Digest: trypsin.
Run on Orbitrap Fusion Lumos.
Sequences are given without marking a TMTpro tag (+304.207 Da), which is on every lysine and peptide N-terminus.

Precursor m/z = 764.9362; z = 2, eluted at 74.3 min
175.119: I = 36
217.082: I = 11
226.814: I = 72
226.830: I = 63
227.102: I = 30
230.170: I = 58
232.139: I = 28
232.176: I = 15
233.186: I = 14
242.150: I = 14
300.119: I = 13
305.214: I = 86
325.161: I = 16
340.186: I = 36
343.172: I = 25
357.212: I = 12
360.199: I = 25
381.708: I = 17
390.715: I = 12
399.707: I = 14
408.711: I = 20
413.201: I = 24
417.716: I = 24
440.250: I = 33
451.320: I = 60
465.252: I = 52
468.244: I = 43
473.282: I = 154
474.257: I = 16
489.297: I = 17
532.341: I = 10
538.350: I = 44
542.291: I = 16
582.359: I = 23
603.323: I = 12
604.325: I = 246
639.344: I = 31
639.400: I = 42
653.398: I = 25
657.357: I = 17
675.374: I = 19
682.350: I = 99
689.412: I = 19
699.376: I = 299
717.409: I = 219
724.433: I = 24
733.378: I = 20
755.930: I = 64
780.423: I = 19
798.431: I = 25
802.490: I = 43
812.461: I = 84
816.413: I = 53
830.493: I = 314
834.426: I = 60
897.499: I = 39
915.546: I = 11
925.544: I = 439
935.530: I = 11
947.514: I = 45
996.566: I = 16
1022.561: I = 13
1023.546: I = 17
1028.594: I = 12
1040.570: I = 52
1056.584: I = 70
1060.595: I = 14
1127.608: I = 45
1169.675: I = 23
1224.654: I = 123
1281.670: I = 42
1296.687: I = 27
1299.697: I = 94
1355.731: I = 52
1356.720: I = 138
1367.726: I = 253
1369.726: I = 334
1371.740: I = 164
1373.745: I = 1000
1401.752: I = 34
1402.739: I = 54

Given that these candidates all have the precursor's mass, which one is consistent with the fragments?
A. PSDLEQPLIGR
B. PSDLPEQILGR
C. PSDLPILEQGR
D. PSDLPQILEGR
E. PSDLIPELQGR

E (PSDLIPELQGR). The b and y ion matches total 9 for A, 9 for B, 11 for C, 9 for D and 15 for E.

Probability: 0.99
Labelled peaks: 925.544 (y8), 830.493 (b5), 699.376 (y6), 604.325 (b3), 717.409 (b4), 473.282 (y4), 682.350 (y6-NH3), 305.214 (cleaved tag), 812.461 (y7), 1056.584 (b7), 755.930 (parent-H2O 2+), 1040.570 (y9), 1127.608 (y10), 468.244 (int PELQ), 175.119 (y1), 340.186 (int IPE), 232.139 (y2), 360.199 (y3), 343.172 (y3-NH3), 1169.675 (b8), 689.412 (a4), 489.297 (b2), 1023.546 (y9-NH3), 1022.561 (y9-H2O), 1028.594 (a7)